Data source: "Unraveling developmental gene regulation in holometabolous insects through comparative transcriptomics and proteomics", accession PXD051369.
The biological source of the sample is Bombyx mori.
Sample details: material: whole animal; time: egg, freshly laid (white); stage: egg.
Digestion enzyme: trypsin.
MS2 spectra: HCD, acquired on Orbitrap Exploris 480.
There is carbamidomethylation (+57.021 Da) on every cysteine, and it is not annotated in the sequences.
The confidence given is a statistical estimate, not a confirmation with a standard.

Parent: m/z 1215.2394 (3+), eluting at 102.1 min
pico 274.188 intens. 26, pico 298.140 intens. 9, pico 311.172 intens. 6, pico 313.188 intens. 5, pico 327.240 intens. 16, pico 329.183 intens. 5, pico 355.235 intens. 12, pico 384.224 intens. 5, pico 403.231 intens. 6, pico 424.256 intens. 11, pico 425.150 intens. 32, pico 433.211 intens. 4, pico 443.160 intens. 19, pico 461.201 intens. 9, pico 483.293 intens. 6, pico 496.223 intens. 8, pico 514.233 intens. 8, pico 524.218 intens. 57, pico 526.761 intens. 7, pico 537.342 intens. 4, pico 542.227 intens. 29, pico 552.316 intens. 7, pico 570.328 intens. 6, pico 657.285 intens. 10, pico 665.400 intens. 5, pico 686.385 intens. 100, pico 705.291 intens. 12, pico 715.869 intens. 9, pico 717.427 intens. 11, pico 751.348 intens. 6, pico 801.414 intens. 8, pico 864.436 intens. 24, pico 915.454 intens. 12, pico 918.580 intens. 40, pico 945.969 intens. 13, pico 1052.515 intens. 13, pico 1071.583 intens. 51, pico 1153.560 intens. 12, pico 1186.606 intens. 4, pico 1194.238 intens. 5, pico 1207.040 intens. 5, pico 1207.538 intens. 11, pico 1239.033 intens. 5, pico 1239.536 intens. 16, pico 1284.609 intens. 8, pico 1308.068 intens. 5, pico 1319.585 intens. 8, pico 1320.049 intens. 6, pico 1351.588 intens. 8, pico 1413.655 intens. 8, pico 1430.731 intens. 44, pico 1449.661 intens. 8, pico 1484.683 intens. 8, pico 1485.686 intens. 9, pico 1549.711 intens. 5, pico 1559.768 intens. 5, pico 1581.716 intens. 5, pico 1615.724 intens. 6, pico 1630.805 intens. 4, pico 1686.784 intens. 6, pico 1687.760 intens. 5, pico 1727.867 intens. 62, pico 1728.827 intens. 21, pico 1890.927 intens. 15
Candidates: {"VAAIQSIFISHPTGEM[Oxidation]MQAMAEMTHNDPSVEVR": "tentative", "VAAIQSIFISHPTGEMM[Oxidation]QAMAEMTHNDPSVEVR": "tentative"}
What each peak is for the first candidate: 686.385 -> y6, 274.188 -> y2, 327.240 -> a4, 1052.515 -> y9, 915.454 -> y8, 1153.560 -> y10, 355.235 -> b4, 1207.538 -> y22-CH4SO++ iso1, 1485.686 -> y13 iso1, 1484.683 -> y13, 1284.609 -> y11, 1413.655 -> y12, 801.414 -> y7, 552.316 -> b6-H2O, 526.761 -> y9++, 311.172 -> int. IQS-H2O, 403.231 -> y3, 1615.724 -> y14, 570.328 -> b6, 483.293 -> b5, 1239.033 -> y22++, 1207.040 -> y22-CH4SO++, 665.400 -> b7-H2O, 384.224 -> int. AAIQ, 329.183 -> int. IQS, 313.188 -> int. AIQ